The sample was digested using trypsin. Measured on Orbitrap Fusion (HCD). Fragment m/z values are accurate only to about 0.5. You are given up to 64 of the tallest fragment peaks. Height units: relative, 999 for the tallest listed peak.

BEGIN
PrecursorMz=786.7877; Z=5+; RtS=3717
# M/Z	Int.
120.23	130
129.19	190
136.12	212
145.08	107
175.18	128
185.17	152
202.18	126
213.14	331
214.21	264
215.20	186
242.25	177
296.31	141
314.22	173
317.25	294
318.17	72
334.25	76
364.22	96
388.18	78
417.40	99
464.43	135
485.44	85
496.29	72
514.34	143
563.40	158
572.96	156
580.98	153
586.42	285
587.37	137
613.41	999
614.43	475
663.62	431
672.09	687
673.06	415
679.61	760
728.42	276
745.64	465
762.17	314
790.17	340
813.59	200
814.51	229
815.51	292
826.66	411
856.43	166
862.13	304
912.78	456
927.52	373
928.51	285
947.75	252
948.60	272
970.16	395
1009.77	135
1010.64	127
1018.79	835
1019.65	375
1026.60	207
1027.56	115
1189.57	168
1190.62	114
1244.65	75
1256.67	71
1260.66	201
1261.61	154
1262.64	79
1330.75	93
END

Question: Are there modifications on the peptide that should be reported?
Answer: No modification to report.

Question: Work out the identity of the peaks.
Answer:
y1: 175.18
y3: 417.40
y5: 613.41
y6: 728.42
y7: 856.43
y8: 927.52
y9: 1026.60
y10: 1189.57
y11: 1260.66
y13 2+: 762.17
y14 2+: 826.66
y16 2+: 912.78
y17 2+: 970.16
y18 2+: 1018.79
y18 3+: 679.61
b2: 242.25
b7: 814.51
b10 2+: 580.98
b14 2+: 790.17
b11-NH3: 1256.67
y8 2+ or b8-H2O 2+: 464.43
b16 2+ or y15 2+: 862.13
y18-H2O 2+ or y9-NH3: 1009.77
Imm-F: 120.23
Imm-Y: 136.12
y5 iso1: 614.43
y9 iso1: 1027.56
y10 iso1: 1190.62
y11 iso1: 1261.61

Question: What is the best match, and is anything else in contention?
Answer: QIIANHHMQSISFASGGDPDTAEYVAYVAKDPVNQR (0.90)